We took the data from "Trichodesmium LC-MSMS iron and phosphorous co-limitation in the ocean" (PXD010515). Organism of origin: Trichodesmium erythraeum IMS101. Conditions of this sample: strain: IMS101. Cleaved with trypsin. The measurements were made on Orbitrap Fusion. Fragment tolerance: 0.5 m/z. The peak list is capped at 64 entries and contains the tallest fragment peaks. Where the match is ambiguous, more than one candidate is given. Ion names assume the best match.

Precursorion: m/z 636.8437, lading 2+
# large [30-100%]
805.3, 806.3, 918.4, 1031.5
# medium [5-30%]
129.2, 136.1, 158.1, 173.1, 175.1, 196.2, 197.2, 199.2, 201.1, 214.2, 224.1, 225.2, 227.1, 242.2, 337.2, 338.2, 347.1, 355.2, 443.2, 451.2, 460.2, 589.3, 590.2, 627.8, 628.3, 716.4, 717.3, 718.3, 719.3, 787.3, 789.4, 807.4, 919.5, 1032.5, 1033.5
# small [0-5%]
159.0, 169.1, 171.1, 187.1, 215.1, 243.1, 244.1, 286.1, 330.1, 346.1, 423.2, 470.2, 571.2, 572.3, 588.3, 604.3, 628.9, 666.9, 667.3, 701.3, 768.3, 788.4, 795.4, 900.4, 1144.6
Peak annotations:
| m/z | ion |
|---|---|
| 175.1 | y1 |
| 347.1 | y3 |
| 460.2 | y4 |
| 589.3 | y5 |
| 718.3 | y6 |
| 805.3 | y7 |
| 918.4 | y8 |
| 1031.5 | y9 |
| 1144.6 | y10 |
| 242.2 | b2 |
| 355.2 | b3 |
| 158.1 | y1-NH3 |
| 330.1 | y3-NH3 |
| 443.2 | y4-NH3 |
| 571.2 | y5-H2O |
| 572.3 | y5-NH3 |
| 701.3 | y6-NH3 |
| 787.3 | y7-H2O |
| 900.4 | y8-H2O |
| 224.1 | b2-H2O |
| 337.2 | b3-H2O |
| 667.3 | b6-NH3 |
| 795.4 | b7-H2O |
| 214.2 | a2 |
| 627.8 | prec-H2O++ |
| 590.2 | y5 13C |
| 719.3 | y6 13C |
| 806.3 | y7 13C |
| 919.5 | y8 13C |
| 1032.5 | y9 13C |
First choice: QLLISEELGDR
Est. probability: 99%
Alternative assignments: -
Mods: none
Monoisotopic mass: 1271.6721 Da
Error: +0.6 ppm
Bond coverage: 9 of 10
From protein: PBS lyase HEAT-like repeat (Tery_2239, Q112V6)
Position in protein: 10-20
Taxon: Trichodesmium erythraeum
Order not fixed by the main ion series: G9-D10